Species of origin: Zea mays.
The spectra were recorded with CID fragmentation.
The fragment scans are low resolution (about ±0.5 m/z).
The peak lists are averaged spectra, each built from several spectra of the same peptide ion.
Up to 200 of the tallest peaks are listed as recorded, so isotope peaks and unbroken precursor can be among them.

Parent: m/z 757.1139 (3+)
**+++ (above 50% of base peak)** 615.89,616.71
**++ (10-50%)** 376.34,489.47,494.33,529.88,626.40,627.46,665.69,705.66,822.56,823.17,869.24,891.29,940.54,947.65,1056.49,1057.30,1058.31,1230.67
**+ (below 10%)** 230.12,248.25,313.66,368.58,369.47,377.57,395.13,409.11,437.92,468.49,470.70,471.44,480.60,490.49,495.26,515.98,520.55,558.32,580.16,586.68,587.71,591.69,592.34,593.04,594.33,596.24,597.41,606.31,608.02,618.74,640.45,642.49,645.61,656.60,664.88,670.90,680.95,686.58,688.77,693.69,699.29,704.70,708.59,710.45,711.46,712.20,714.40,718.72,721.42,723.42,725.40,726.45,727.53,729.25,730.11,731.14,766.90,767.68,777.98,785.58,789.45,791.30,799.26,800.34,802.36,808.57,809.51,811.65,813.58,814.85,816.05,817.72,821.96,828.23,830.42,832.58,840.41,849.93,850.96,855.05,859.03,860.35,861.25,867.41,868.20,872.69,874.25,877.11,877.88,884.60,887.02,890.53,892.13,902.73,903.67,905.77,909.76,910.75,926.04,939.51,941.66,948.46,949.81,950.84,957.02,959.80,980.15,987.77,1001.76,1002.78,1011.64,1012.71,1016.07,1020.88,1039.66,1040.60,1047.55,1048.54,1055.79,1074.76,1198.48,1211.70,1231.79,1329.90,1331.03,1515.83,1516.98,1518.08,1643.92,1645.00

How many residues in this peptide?
14 amino acid residues.

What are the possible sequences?
[+229.1629]-K[+229.1629]TEGIAGDVWQHLK[+229.1629] [0.99]

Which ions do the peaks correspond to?
y1 +K[+229.1629] (376.34) | y2 +L (489.47) | y3 +H (626.40) | y5 +WQ (940.54) | y6 +V (1039.66) | y6^2 (520.55) | y8 +GD (1211.70) | b4^2 (437.92) | b5^2 +I (494.33) | b6^2 +A (529.88) | b8 +GD (1230.67) | b8^2 (615.89) | b9 +V (1329.90) | b9^2 (665.69) | b10 +W (1515.83) | b11 +Q (1643.92) | b11^2 (822.56) | b12^2 +H (891.29) | b13^2 +L (947.65) | y2+i (490.49) | y3+i (627.46) | y5+i (941.66) | b8+i (1231.79) | b9+i (1331.03) | b10+i (1516.98) | b11+i (1645.00)

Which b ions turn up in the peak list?
b4, b5, b6, b8, b9, b10, b11, b12 and b13.

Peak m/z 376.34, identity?
Assignment for m/z 376.34: y1, i.e. the last residue (K), charge 1+.